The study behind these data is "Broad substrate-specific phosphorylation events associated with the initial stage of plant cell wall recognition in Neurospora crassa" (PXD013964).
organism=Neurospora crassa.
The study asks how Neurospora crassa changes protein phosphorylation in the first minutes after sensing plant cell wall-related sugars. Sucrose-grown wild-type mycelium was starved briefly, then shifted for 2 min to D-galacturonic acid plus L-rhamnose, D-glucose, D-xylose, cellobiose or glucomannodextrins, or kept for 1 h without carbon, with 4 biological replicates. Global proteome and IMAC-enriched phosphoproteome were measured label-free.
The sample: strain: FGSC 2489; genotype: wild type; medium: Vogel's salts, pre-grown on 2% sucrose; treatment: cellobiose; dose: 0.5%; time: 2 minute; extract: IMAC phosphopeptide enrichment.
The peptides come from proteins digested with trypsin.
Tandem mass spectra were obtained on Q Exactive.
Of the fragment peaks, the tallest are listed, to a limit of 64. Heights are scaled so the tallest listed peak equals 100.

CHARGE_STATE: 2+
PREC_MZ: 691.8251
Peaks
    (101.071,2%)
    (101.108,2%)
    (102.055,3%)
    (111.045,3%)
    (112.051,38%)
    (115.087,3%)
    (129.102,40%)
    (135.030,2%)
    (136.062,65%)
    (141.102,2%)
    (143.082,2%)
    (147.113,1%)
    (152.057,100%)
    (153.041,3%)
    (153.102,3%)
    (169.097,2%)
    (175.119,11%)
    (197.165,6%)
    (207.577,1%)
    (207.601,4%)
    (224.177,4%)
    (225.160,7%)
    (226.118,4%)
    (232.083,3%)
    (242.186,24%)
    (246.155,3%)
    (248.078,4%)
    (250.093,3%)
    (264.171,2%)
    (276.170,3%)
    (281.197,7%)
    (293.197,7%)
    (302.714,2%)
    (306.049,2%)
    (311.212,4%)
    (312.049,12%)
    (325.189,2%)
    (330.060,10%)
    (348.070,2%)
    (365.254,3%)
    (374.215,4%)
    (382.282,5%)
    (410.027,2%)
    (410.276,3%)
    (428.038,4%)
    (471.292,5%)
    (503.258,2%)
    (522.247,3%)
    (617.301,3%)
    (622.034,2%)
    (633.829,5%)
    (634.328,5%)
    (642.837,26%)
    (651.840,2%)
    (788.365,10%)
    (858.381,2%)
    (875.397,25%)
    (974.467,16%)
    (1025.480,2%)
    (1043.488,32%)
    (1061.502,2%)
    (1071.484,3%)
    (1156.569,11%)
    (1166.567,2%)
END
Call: KLS(+79.97)VSGNNEQAR
Chance of being right: 99%
Calculated monoisotopic mass: 1381.6351 Da; Mass error: +0.4 ppm; Explained intensity: 33%; Bond coverage: 9 of 11; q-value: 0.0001; Protein match: HTH La-type RNA-binding domain-containing protein (NCU02720, Q7SGC9); Position in protein: 393-404; Species: Neurospora crassa; Observed mass: 1381.636 Da
What each peak is: 175.119: y1, 246.155: y2, 374.215: y3, 503.258: y4, 617.301: y5, 788.365: y7, 875.397: y8, 974.467: y9, 242.186: b2, 1043.488: y10-H3PO4, 522.247: y10-H3PO4 2+, 1156.569: y11-H3PO4, 224.177: b2-H2O, 225.160: b2-NH3, 410.276: b4-H3PO4, 101.108: a1, 642.837: precursor-H3PO4 2+, 101.071: immonium Q, 102.055: immonium E